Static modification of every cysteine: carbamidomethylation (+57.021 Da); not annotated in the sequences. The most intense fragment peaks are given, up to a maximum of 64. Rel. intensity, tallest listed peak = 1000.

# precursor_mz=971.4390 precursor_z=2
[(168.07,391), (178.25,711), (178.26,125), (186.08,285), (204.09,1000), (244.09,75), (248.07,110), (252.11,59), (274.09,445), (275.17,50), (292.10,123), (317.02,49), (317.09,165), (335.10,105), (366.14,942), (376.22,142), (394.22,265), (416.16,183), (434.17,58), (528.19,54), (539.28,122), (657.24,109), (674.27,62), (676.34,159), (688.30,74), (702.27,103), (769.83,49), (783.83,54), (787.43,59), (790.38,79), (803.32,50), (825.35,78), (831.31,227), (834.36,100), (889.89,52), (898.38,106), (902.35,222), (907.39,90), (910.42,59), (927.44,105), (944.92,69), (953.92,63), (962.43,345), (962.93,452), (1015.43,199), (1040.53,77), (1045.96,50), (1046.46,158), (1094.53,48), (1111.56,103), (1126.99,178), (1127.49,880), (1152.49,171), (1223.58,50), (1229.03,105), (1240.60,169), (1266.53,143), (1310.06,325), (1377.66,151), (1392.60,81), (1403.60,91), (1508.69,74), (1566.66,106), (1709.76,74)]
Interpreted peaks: 275.17 is y2 +QK | 376.22 is y3 +T | 539.28 is y4 +Y | 676.34 is y5 +H | 790.38 is y6 +N | 927.44 is y7 +H | 1040.53 is y8 +L | 1111.56 is y9 +A | 1240.60 is y10 +E | 1377.66 is y11 +H | 248.07 is b2 +SC | 335.10 is b3 +S | 434.17 is b4 +V | 702.27 is b6 +MH | 831.31 is b7 +E | 902.35 is b8 +A | 1015.43 is b9 +L | 1152.49 is b10 +H | 1266.53 is b11 +N | 1403.60 is b12 +H | 1566.66 is b13 +Y | 783.83 is b13²⁺ | 834.36 is b14²⁺ +T | 898.38 is b15²⁺ +Q | 910.42 is y7-NH3 | 1094.53 is y9-NH3 | 1223.58 is y10-NH3 | 317.09 is b3-H2O | 416.16 is b4-H2O | 825.35 is b14-H2O²⁺ | 674.27 is a6 | 803.32 is a7 | 962.43 is prec-H2O²⁺ | 962.93 is prec-NH3²⁺
ID: SCSVMHEALHNHYTQK
Reliability: 0.99
Calculated mass: 1940.8622 Da; Explained intensity: 39%; Cleavages seen: 14 of 15; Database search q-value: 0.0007; Residues whose order the peaks leave open: S1-C2

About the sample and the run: The biological material was derived from Homo sapiens. Cleaved with trypsin. Instrument: Orbitrap Fusion Lumos (fragmentation by HCD).